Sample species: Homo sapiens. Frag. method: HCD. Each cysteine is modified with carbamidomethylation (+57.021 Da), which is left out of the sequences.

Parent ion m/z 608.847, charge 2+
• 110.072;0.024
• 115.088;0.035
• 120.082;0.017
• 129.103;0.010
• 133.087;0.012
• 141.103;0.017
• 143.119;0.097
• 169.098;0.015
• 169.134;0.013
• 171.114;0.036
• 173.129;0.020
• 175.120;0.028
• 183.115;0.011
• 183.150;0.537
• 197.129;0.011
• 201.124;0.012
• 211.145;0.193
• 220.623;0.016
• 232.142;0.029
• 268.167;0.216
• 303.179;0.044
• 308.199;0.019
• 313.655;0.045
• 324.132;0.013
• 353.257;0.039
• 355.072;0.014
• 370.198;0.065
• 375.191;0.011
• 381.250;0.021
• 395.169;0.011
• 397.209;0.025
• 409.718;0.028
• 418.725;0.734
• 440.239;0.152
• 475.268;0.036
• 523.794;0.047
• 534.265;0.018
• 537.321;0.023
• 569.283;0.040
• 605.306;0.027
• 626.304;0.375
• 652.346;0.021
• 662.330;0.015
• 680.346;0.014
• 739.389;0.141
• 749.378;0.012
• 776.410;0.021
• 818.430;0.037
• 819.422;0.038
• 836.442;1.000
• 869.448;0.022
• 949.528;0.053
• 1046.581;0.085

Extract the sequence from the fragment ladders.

Since the precursor at m/z 608.847 has charge 2+, its neutral mass is 1215.679 Da.

We read the y series from the C-terminus, starting from water plus a proton (19.018):
y1 175.120: +156.102 = R
y2 232.142: +57.022 = G
y3 303.179: +71.037 = A
y4 440.239: +137.060 = H
y5 569.283: +129.044 = E
y6 626.304: +57.021 = G
y7 739.389: +113.085 = L/I
y8 836.442: +97.053 = P
y9 949.528: +113.086 = L/I
y10 1046.581: +97.053 = P
From the final y ion to the full peptide (MH+): 170.11 = possibly A + V, or G + L/I

The b series is read from the N-terminus and starts from a proton (1.007):
b2 171.114: +170.107 = possibly A + V, or G + L/I
b3 268.167: +97.053 = P
b4 381.250: +113.083 = L/I

Putting the steps together: [170.107 Da]PLPLGEHAGR. This is not a full sequence. Each L may be isoleucine.

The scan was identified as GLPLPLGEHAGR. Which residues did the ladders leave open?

GL accounts for the 170.107 gap (calc. 170.106).
Its calculated mass is 1215.672 Da, and the precursor gives 1215.679.

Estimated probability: 99%
Ion assignments: 110.072: imm H, 143.119: a2, 171.114: b2, 175.120: y1, 183.150: internal LP-CO, 211.145: internal LP, 232.142: y2, 268.167: b3, 303.179: y3, 308.199: internal PLP, 313.655: y6^2+, 324.132: internal GEH, 353.257: a4, 370.198: y7^2+, 381.250: b4, 395.169: internal GEHA, 397.209: internal PLGE, 409.718: y8-H2O^2+, 418.725: y8^2+, 440.239: y4, 475.268: y9^2+, 523.794: y10^2+, 569.283: y5, 605.306: internal PLGEHA, 626.304: y6, 739.389: y7, 818.430: y8-H2O, 819.422: y8-NH3, 836.442: y8, 949.528: y9, 1046.581: y10